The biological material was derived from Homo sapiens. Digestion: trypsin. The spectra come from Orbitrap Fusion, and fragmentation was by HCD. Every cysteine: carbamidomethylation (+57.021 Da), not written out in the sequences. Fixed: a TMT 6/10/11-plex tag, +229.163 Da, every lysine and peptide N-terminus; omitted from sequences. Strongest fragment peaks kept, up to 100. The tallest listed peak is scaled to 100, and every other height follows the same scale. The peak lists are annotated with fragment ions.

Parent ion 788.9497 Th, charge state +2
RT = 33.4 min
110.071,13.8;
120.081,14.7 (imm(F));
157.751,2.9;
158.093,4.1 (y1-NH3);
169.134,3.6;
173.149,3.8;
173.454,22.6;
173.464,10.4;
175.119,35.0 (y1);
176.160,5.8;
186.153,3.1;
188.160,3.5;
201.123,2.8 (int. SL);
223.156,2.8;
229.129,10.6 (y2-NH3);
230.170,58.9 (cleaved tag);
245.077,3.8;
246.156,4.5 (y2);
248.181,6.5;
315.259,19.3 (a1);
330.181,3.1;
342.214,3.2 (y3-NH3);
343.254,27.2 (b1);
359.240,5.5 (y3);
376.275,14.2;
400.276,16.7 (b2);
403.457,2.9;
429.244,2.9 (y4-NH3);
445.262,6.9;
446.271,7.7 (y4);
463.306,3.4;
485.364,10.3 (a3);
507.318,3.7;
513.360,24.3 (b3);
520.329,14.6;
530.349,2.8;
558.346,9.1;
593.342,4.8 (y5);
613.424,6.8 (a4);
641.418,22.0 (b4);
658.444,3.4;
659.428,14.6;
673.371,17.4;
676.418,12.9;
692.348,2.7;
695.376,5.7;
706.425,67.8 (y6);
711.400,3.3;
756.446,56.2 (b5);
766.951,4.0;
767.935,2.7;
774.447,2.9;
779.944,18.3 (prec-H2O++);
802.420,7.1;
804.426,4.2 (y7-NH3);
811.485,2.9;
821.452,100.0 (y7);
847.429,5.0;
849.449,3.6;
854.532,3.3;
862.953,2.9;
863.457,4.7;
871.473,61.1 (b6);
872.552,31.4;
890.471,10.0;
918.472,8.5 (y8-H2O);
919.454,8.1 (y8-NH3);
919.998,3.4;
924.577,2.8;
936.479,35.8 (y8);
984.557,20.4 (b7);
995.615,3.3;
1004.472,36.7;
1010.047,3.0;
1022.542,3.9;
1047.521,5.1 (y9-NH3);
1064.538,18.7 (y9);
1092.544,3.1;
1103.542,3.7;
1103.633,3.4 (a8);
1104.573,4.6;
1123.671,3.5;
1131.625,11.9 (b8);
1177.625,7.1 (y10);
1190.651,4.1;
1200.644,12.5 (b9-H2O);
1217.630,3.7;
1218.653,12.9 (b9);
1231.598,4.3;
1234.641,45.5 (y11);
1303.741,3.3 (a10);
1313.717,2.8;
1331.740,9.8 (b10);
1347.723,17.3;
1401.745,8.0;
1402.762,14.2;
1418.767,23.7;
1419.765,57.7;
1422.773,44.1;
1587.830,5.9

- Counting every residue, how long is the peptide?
  12 amino acid residues.

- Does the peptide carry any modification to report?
  Yes. Present: deamidation on N5.

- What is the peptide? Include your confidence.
  LGLQN(deam)DLFSLAR, 99%